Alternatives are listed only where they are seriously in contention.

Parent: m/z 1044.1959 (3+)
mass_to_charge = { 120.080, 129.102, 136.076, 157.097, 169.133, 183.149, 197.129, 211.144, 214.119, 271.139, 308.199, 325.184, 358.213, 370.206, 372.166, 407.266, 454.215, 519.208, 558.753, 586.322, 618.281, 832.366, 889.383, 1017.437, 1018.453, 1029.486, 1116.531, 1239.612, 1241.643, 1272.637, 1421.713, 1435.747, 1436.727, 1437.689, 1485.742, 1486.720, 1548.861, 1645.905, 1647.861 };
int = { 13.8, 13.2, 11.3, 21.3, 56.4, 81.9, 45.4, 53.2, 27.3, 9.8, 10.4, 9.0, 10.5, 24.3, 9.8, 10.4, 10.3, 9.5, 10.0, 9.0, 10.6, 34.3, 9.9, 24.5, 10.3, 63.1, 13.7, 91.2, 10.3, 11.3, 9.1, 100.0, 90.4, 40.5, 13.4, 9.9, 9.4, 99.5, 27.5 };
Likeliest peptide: YAHM[Oxidation]VDVGQVGVNVPIPVPLPMFSFTGSR, 0.90
Mods: oxidation on M4
Elemental formula: C143H220N36O39S2
Calculated mass: 3129.5780 Da
Bond coverage: 11 of 28
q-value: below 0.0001
Protein: Methylmalonate-semialdehyde/malonate-semialdehyde dehydrogenase [acylating], mitochondrial (Aldh6a1, Q02253)
Protein positions: 460-488
Precursor neutral mass: 3129.566 Da
Stretches of unproven order: Y1-H3, D6-V7, G11-V14, P15-I16, P17-V18, P19-L20, P21-R29
Peak assignments: 120.080 = Imm-F | 129.102 = internal VG-CO | 136.076 = Imm-Y | 157.097 = internal VG | 169.133 = internal VP-CO | 183.149 = internal PI-CO | 197.129 = internal VP | 211.144 = internal PI | 214.119 = internal VN | 271.139 = internal GVN | 308.199 = internal PIP | 372.166 = b(3) | 407.266 = internal VPIP | 519.208 = b(4) | 558.753 = b(10)^2 | 618.281 = b(5) | 832.366 = b(7) | 889.383 = b(8) | 1017.437 = b(9) | 1029.486 = y(9) | 1116.531 = b(10) | 1239.612 = y(11) | 1421.713 = b(14)-CH4SO | 1435.747 = y(13) | 1485.742 = b(14) | 1645.905 = y(15)

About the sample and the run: Sampled organism(s): Rattus norvegicus. Proteins were digested with trypsin. Analysis was carried out on Q Exactive.